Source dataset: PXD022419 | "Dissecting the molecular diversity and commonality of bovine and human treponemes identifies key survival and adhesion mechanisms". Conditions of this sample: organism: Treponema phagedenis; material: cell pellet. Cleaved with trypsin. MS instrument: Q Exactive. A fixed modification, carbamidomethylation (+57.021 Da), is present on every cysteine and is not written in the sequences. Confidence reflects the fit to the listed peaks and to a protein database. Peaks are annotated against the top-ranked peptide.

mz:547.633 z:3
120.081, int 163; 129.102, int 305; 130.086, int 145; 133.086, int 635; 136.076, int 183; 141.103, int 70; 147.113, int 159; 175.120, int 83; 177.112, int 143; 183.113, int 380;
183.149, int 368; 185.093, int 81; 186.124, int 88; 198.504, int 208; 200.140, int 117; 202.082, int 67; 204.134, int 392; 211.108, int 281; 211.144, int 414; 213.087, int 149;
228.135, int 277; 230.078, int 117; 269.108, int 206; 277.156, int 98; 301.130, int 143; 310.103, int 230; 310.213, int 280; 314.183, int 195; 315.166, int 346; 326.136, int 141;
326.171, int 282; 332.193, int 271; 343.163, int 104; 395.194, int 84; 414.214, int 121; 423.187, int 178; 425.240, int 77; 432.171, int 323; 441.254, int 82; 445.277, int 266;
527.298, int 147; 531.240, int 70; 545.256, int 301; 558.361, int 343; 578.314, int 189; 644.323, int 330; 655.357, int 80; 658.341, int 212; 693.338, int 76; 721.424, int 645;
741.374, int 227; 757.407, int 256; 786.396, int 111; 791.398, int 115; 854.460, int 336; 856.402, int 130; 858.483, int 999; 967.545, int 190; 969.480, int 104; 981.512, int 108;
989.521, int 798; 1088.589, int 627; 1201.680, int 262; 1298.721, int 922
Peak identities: y(1) +K 147.113; y(2) +G 204.134; y(3) +Q 332.193; y(4) +I 445.277; y(5) +L 558.361; y(6) +Y 721.424; y(7) +H 858.483; y(8) +M 989.521; y(9) +V 1088.589; y(10) +L 1201.680; y(11) +P 1298.721; b(2) +LN 228.135; b(3) +D 343.163; b(11)^2+ 655.357; y(1)-H2O 129.102; y(1)-NH3 130.086; y(2)-H2O 186.124; y(3)-H2O 314.183; b(2)-NH3 211.108; b(3)-NH3 326.136; b(4)-NH3 423.187; a(2) 200.140; a(3) 315.166; int(PL-CO) 183.149; int(DP-CO) 185.093; int(ND-CO) 202.082; int(PL) 211.144; int(DP) 213.087; int(ND) 230.078; int(MH) 269.108; int(YL) 277.156; int(HY) 301.130; int(PLV) 310.213; int(DPL) 326.171; int(HYL) 414.214; int(DPLV) 425.240; int(MHY) 432.171; int(PLVM) 441.254; int(HYLI) 527.298; int(VMHY) 531.240; int(MHYL) 545.256; int(PLVMH) 578.314; int(PLVMHY) 741.374; imm(Y) 136.076
Match: LNDPLVMHYLIQGK
Chance of being right: 0.99
PTMs: none
Intensity explained: 75%
Observed mass: 1639.877 Da
Order not fixed by the main ion series: L1-N2